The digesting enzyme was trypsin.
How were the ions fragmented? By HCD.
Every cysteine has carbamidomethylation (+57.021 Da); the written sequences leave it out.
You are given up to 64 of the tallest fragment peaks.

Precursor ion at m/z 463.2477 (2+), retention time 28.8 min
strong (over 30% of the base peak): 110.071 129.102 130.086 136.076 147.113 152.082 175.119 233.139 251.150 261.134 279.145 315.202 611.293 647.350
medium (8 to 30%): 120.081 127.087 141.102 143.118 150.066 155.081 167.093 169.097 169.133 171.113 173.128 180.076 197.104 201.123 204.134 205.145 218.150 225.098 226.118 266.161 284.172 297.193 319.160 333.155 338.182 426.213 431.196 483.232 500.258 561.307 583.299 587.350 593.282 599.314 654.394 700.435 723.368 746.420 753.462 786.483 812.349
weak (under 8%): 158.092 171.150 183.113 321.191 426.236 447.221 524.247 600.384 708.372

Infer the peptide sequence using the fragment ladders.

Taking the precursor at m/z 463.2477 with its charge of 2+, we get a neutral mass of 924.481 Da.

From the C-terminus, the y series, with water plus one proton (19.018) as its origin:
y1 147.113: +128.095 = K
y2 218.150: +71.037 = A
y3 315.202: +97.052 = P
y 647.350: +332.148 = an unassigned stretch
y 746.420: +99.070 = V
Final y -> MH+: 179.07 = H with the terminal +42.01

For the b series, read from the N-terminus and start from a proton (1.007):
b1 180.076: +179.069 = H with the terminal +42.01
b2 279.145: +99.069 = V
b3 426.213: +147.068 = F
b4 483.232: +57.019 = G
b5 611.293: +128.061 = Q
How far from the last b ion to MH+ minus water? 296.18 = an unassigned stretch

Record: peptide (ac)-HVFGQPAK, matched; mass 924.482 Da, calculated.

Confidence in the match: 0.99
Interpreted peaks:
y1	147.113
y2	218.150
y3	315.202
y6	647.350
y7	746.420
b1	180.076
b2	279.145
b3	426.213
b4	483.232
b5	611.293
y1-H2O	129.102
y1-NH3	130.086
y2-NH3	201.123
y3-H2O	297.193
y4-NH3	426.236
b2-H2O	261.134
b5-H2O	593.282
a1	152.082
a2	251.150
a5	583.299
int PA-CO	141.102
int PA	169.097
int QP	226.118
int FGQ	333.155
immonium H	110.071
immonium F	120.081